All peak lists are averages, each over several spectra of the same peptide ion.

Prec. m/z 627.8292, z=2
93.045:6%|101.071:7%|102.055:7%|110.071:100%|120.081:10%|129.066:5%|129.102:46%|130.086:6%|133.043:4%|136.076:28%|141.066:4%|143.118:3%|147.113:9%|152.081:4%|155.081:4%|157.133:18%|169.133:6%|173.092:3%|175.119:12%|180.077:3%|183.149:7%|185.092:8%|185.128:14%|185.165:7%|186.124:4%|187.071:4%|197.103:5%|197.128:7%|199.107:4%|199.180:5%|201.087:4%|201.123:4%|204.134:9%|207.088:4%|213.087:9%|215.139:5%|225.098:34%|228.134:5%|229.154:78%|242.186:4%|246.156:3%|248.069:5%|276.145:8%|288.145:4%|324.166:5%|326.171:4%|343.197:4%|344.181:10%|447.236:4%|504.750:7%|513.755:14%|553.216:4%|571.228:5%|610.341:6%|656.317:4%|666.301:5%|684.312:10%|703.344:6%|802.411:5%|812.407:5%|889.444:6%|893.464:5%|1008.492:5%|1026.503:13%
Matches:
1. HSVSC[Carbamidomethyl]LKVDPL - 0.99
Modified residues: carbamidomethylation on C5
Matched intensity: 54%
Protein: Oligopeptide transport ATP-binding protein OppF (oppF, P77737)
Taxon: Escherichia coli
Interpreted peaks: 110.071 is Imm-H, 133.043 is Imm-C(cam), 185.092 is int. DP-CO, 197.103 is a2+, 207.088 is b2-H2O+, 213.087 is int. DP, 225.098 is b2+, 229.154 is y2+, 242.186 is int. LK, 248.069 is int. SC[Carbamidomethyl], 324.166 is b3+, 326.171 is y3-H2O+, 343.197 is int. KVD, 344.181 is y3+, 447.236 is b8-H2O++, 504.750 is b9-H2O++, 513.755 is b9++, 553.216 is b5-H2O+, 571.228 is b5+, 656.317 is a6+, 666.301 is b6-H2O+, 684.312 is b6+, 812.407 is b7+, 893.464 is b8-H2O+, 1008.492 is b9-H2O+, 1026.503 is b9+

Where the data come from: The sample was sourced from Escherichia coli. Dissociation method: HCD.